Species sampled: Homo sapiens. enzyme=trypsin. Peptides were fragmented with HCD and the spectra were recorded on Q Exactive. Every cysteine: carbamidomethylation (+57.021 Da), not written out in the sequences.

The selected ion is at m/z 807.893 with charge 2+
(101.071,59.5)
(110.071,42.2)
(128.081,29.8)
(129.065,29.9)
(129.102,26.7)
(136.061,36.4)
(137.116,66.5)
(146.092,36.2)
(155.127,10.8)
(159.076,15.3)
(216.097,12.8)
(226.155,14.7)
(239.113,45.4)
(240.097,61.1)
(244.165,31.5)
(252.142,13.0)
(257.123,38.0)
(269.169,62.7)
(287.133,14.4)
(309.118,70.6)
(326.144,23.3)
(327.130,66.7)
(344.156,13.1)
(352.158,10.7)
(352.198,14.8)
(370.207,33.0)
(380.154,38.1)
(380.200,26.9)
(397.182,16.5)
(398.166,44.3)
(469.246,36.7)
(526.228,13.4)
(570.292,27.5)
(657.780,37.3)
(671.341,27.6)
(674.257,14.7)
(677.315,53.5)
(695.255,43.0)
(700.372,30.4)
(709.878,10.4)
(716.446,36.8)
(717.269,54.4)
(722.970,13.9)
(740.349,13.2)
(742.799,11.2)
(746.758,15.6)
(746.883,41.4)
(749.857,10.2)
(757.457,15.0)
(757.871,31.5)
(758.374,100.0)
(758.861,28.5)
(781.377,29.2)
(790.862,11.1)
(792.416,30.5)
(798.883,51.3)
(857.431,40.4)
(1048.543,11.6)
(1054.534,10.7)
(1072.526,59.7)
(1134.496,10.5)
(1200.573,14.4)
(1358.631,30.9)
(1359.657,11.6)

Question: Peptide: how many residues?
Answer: 15 residues.

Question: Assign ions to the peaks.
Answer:
- 101.071: a1
- 137.116: y1-18
- 155.127: y1
- 159.076: internal SA
- 216.097: internal QS
- 239.113: b2-18
- 240.097: b2-17
- 252.142: y2-17
- 257.123: b2
- 269.169: y2
- 287.133: internal QSA
- 326.144: b3-18
- 327.130: b3-17
- 344.156: b3
- 380.200: y3-18
- 397.182: b4-18
- 398.166: b4-17
- 469.246: y4
- 526.228: b5-17
- 570.292: y5
- 671.341: y6
- 740.349: y7-18
- 758.374: y7
- 798.883: precursor-18^2+
- 857.431: y8
- 1054.534: y10-18
- 1072.526: y10
- 1200.573: y11
- 1358.631: y13

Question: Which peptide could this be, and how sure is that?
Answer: QQSAQSQVSTTAENK(+8) (confident)

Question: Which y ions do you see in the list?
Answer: y1, y2, y4, y5, y6, y7, y8, y10, y11 and y13.

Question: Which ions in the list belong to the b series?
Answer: b2 and b3.